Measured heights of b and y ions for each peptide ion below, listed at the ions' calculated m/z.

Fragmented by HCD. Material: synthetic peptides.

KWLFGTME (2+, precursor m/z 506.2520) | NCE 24
148.060 100 y1
279.101 55 y2
315.182 6 b2
367.205 4 b6++
380.149 5 y3
428.266 27 b3
432.725 1 b7++
437.170 15 y4
575.334 23 b4
584.238 22 y5
632.355 7 b5
697.323 4 y6
733.403 56 b6
864.444 50 b7
883.402 1 y7

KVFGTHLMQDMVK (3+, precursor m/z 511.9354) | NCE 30
147.113 44 y1
228.171 8 b2
246.181 15 y2
335.687 17 b6++
377.222 17 y3
392.229 4 b7++
492.249 4 y4
501.249 25 y8++
521.779 6 b9++
533.308 3 b5
551.773 7 y9++
579.292 45 b10++
580.284 25 y10++
620.307 18 y5
644.812 20 b11++
653.818 100 y11++
670.367 19 b6
694.347 9 b12++
703.352 73 y12++
751.348 53 y6
864.432 39 y7
1001.491 4 y8
1157.577 4 b10
1159.560 4 y10

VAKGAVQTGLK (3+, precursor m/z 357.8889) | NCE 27
147.113 84 y1
171.113 17 b2
260.197 29 y2
317.218 45 y3
356.229 19 b4
418.266 100 y4
427.266 57 b5
451.277 31 y9++
486.795 57 y10++
526.335 38 b6
546.325 18 y5
755.441 12 b8
773.452 60 y8

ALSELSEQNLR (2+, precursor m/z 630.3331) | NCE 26
175.119 8 y1
185.128 31 b2
272.160 13 b3
288.203 6 y2
401.203 23 b4
402.246 9 y3
430.235 11 y7++
514.287 10 b5
530.305 16 y4
538.273 23 y9++
594.815 7 y10++
601.319 3 b6
659.347 27 y5
746.379 100 y6
859.463 54 y7
988.506 20 y8
1075.538 69 y9

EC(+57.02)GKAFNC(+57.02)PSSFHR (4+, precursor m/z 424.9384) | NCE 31
156.593 6 y2++
175.119 48 y1
230.127 8 y3++
244.126 9 y6+++
273.643 11 y4++
290.081 3 b2
297.469 4 y7+++
312.178 43 y2
317.159 16 y5++
365.685 99 y6++
404.176 1 b7++
445.701 24 y7++
459.246 42 y3
469.891 6 y12+++
484.192 1 b8++
502.722 5 y8++
508.212 2 b13+++
546.278 90 y4
576.256 6 y9++
611.775 5 y10++
633.310 100 y5
675.822 1 y11++
693.302 1 b6
704.333 5 y12++
730.363 84 y6
807.345 1 b7
890.394 4 y7
967.376 1 b8
1004.437 2 y8

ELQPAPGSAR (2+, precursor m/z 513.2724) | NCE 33
175.119 2 y1
243.134 4 b2
244.135 12 y5++
279.653 2 y6++
328.180 5 y7++
333.188 1 y3
371.193 5 b3
390.210 2 y4
487.262 26 y5
558.299 6 y6
655.352 100 y7
783.411 6 y8

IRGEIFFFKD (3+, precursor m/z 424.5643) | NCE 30
134.045 2 y1
228.632 4 b4++
262.140 51 y2
270.192 3 b2
278.642 6 y4++
327.214 2 b3
352.176 2 y5++
409.208 32 y3
456.257 100 b4
556.277 32 y4
569.341 71 b5
703.345 8 y5
716.409 15 b6
863.477 1 b7